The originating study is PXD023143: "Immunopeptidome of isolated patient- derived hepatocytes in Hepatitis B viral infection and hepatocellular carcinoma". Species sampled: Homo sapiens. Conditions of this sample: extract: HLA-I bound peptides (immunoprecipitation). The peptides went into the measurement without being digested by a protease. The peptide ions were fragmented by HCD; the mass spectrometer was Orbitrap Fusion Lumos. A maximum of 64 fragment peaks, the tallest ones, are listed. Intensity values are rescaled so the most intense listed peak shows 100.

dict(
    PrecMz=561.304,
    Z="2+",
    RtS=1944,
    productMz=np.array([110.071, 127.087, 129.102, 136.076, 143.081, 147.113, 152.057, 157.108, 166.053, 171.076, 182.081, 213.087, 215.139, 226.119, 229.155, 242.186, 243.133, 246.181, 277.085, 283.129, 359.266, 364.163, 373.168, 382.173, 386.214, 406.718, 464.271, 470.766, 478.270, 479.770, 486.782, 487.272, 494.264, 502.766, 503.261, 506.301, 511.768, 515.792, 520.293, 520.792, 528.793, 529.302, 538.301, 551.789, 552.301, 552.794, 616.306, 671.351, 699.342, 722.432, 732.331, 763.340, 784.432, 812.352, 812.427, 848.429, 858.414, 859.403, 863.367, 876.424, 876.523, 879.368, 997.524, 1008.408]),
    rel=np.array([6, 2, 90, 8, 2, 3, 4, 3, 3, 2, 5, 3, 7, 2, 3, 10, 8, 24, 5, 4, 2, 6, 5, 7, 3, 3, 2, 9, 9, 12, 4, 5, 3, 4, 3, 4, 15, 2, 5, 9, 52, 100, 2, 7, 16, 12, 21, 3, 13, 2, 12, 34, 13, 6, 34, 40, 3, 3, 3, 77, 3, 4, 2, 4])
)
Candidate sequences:
1. RQTTEM(ox)LKV 99%
Bonds covered: 5 of 8 | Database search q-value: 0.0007 | From protein: RanBP-type and C3HC4-type zinc finger-containing protein 1 (RBCK1, Q9BYM8) | Residues: 429-437 | Residues the ladder does not order: R1-T3, T4-E5
Annotation: 229.155 = y(2)-NH3, 246.181 = y(2), 359.266 = y(3), 373.168 = b(6)-H2O^2, 382.173 = b(6)^2, 386.214 = b(3), 502.766 = b(8)^2, 506.301 = y(4), 529.302 = parent-CH4SO^2, 552.301 = parent-H2O^2, 552.794 = parent-NH3^2, 616.306 = b(5), 699.342 = b(6)-CH4SO, 763.340 = b(6), 812.427 = b(7)-CH4SO, 848.429 = a(7), 858.414 = b(7)-H2O, 859.403 = b(7)-NH3, 876.424 = b(7)